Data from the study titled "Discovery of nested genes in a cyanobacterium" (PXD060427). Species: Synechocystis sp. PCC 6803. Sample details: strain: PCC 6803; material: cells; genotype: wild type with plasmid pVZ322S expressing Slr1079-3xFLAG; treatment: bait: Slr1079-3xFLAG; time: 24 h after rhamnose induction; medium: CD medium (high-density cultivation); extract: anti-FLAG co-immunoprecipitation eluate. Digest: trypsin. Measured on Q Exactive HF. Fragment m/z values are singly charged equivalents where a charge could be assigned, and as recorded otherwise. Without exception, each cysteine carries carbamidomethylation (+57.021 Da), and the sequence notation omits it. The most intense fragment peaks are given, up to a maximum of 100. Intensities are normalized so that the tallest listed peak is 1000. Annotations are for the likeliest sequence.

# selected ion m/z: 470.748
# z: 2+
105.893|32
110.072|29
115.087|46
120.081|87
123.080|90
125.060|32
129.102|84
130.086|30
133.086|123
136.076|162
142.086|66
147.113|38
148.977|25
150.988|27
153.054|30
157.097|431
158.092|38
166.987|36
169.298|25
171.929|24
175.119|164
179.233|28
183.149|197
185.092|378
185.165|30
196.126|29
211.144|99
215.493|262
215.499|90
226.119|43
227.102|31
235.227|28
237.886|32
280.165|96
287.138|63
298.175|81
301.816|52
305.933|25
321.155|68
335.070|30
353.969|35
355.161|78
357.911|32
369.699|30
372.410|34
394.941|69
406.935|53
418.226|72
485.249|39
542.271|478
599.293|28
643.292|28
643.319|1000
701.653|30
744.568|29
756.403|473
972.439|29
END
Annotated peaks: 175.119: y1+ | 485.249: y3+ | 542.271: y4+ | 643.319: y5+ | 756.403: y6+ | 185.092: b2+ | 298.175: b3+ | 158.092: y1-NH3+ | 321.155: y2-NH3+ | 369.699: y6-H2O++ | 418.226: y7-H2O++ | 280.165: b3-H2O+ | 157.097: a2+ | 183.149: int(PL-CO) | 211.144: int(PL) | 120.081: Imm-F | 136.076: Imm-Y
ID: SPLTGFYR
Certainty: high
Runners-up: n/a
PTMs: none; Calculated mass: 939.4814 Da; Cleavages seen: 5 of 7; Organism: Synechocystis sp.; Order not shown by the fragments: S1-P2, F6-Y7